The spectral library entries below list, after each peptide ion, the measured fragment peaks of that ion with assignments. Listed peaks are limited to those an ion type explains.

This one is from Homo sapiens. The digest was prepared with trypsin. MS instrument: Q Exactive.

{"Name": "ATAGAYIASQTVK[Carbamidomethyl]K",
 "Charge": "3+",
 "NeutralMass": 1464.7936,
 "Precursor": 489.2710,
 "mz": [101.071, 136.075, 145.097, 147.113, 155.081, 173.092, 200.103, 226.118, 230.113, 292.128, 332.228, 348.193, 363.165, 431.296, 466.279, 517.238, 532.346, 547.815, 747.437, 806.408, 818.470, 931.561],
 "intensity": [22, 100, 66, 23, 43, 40, 18, 11, 7, 21, 29, 8, 17, 8, 7, 8, 18, 7, 28, 12, 61, 18],
 "ann": ["Q immonium", "Y immonium", "a2", "y1", "b2-H2O", "b2", "AGA internal", "b3-H2O", "TAG internal", "GAY internal", "y2", "AYI internal", "AGAY internal", "y3", "y8++", "b6-H2O", "y4", "y9++", "y6", "b9", "y7", "y8"]}
Probability: 85%